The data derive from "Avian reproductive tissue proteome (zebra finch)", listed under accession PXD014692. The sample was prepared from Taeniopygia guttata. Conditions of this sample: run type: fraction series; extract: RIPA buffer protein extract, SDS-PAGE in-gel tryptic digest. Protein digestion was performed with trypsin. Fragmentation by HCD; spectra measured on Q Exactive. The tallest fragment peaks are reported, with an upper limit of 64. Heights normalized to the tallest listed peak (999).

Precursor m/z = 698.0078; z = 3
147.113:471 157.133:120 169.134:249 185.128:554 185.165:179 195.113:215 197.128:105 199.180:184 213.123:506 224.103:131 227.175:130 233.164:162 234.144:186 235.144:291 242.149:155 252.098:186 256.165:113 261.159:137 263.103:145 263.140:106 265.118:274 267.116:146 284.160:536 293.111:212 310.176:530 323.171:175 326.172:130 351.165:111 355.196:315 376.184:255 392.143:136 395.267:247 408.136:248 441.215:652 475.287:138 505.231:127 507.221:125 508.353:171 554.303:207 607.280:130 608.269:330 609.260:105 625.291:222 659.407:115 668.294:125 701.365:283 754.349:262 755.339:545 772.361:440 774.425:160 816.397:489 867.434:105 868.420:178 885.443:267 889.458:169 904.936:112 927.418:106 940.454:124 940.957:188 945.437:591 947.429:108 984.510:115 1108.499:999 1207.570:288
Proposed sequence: NGPVEGAFIVYEDFLMYK
Assignment confidence: 99%
Modifications: none; Chemical formula: C99H142N20O28S; Theoretical neutral mass: 2091.0023 Da; Error: -0.4 ppm; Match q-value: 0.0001; Protein: Cathepsin B (CTSB, A0A674H9J9); Taxon: Taeniopygia guttata; Measured neutral mass: 2091.002 Da
Identified fragments: 1108.50 y8 | 441.22 y3 | 945.44 y7 | 755.34 b8-17 | 310.18 y2 | 816.40 y6 | 147.11 y1 | 772.36 b8 | 608.27 b7-17 | 235.14 int. VY-28 | 1207.57 y9 | 701.37 y5 | 265.12 int. YE-28 | 885.44 b9 | 754.35 b8-18 | 376.18 int. DFL | 169.13 int. PV-28 | 408.14 int. YED | 625.29 b7 | 293.11 int. YE | 554.30 y4 | 252.10 b3-17 | 868.42 b9-17 | 233.16 int. FI-28 | 263.10 int. DF | 261.16 int. FI | 392.14 int. EDF | 326.17 int. PVE | 607.28 b7-18 | 505.23 int. EDFL | 984.51 b10 | 351.17 b4-17 | 263.14 int. VY | 927.42 y7-18 | 867.43 b9-18 | 197.13 int. PV